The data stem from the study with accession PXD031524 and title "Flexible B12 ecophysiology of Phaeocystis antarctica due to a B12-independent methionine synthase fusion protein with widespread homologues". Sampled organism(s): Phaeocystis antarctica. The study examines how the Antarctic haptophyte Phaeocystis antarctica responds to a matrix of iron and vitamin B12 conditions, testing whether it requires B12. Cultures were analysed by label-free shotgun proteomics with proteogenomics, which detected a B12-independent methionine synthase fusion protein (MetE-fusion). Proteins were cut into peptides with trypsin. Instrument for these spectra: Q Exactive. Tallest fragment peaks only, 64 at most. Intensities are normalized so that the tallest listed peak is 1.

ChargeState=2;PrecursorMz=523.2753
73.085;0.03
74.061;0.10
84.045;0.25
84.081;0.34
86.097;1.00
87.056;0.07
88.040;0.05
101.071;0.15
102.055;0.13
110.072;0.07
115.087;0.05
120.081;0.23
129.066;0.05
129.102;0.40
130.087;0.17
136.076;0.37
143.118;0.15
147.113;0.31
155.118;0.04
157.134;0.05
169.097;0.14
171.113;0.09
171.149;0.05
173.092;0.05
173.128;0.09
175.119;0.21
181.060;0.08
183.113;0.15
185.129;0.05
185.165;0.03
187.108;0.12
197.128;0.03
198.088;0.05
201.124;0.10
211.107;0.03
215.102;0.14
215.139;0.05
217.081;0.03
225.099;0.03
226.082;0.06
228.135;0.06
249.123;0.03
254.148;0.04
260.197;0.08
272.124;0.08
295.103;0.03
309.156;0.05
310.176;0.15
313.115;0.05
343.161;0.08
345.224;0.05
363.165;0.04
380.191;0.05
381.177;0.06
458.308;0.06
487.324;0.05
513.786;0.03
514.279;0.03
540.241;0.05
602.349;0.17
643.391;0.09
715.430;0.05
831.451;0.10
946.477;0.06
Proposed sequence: VDGMNALAVR, high
Formula: C43H76N14O14S
Mass error: -2.5 ppm
Bonds covered: 7 of 9
Taxon: Phaeocystis antarctica
Precursor neutral mass: 1044.536 Da
Residues whose order the peaks leave open: N5-A6, A8-V9
Peaks accounted for:
73.085;0.03 = unassigned
74.061;0.10 = unassigned
84.045;0.25 = unassigned
84.081;0.34 = unassigned
86.097;1.00 = imm L/I
87.056;0.07 = imm N
88.040;0.05 = imm D
101.071;0.15 = unassigned
102.055;0.13 = unassigned
110.072;0.07 = unassigned
115.087;0.05 = unassigned
120.081;0.23 = unassigned
129.066;0.05 = unassigned
129.102;0.40 = unassigned
130.087;0.17 = unassigned
136.076;0.37 = unassigned
143.118;0.15 = unassigned
147.113;0.31 = unassigned
155.118;0.04 = unassigned
157.134;0.05 = unassigned
169.097;0.14 = unassigned
171.113;0.09 = unassigned
171.149;0.05 = unassigned
173.092;0.05 = unassigned
173.128;0.09 = unassigned
175.119;0.21 = y1
181.060;0.08 = unassigned
183.113;0.15 = unassigned
185.129;0.05 = unassigned
185.165;0.03 = unassigned
187.108;0.12 = a2
197.128;0.03 = unassigned
198.088;0.05 = unassigned
201.124;0.10 = unassigned
211.107;0.03 = unassigned
215.102;0.14 = b2
215.139;0.05 = unassigned
217.081;0.03 = unassigned
225.099;0.03 = unassigned
226.082;0.06 = unassigned
228.135;0.06 = unassigned
249.123;0.03 = unassigned
254.148;0.04 = unassigned
260.197;0.08 = unassigned
272.124;0.08 = b3
295.103;0.03 = unassigned
309.156;0.05 = unassigned
310.176;0.15 = unassigned
313.115;0.05 = unassigned
343.161;0.08 = unassigned
345.224;0.05 = y3
363.165;0.04 = unassigned
380.191;0.05 = unassigned
381.177;0.06 = unassigned
458.308;0.06 = y4
487.324;0.05 = unassigned
513.786;0.03 = unassigned
514.279;0.03 = unassigned
540.241;0.05 = unassigned
602.349;0.17 = unassigned
643.391;0.09 = y6
715.430;0.05 = unassigned
831.451;0.10 = y8
946.477;0.06 = y9